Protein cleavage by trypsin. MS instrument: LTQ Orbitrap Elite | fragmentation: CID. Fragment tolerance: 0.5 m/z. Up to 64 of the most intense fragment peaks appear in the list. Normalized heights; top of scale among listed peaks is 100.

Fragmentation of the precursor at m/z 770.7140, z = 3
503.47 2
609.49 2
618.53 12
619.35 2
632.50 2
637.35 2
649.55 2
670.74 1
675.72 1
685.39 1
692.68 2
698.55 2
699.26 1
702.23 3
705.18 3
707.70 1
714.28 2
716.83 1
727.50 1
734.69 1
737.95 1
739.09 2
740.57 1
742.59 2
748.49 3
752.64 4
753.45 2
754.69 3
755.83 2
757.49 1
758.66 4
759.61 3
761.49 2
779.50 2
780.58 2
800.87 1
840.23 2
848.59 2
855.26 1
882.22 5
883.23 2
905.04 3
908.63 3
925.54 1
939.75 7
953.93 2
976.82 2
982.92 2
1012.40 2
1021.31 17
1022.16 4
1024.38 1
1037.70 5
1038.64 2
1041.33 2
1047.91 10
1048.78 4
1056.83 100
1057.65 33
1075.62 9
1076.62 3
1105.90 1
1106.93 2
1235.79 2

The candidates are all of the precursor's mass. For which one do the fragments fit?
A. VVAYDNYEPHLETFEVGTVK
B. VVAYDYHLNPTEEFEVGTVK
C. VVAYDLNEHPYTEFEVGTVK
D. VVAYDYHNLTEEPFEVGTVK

Option: B; peptide: VVAYDYHLNPTEEFEVGTVK.

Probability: 99%
Peak labels: 618.53: y11++, 637.35: b11++, 702.23: b12++, 779.50: y7, 840.23: b14++, 882.22: y15++, 908.63: y8, 939.75: y16++, 1021.31: y17++, 1037.70: y9, 1038.64: y9 13C, 1047.91: y18-H2O++ or y18-NH3++, 1056.83: y18++, 1075.62: b9, 1076.62: b9 13C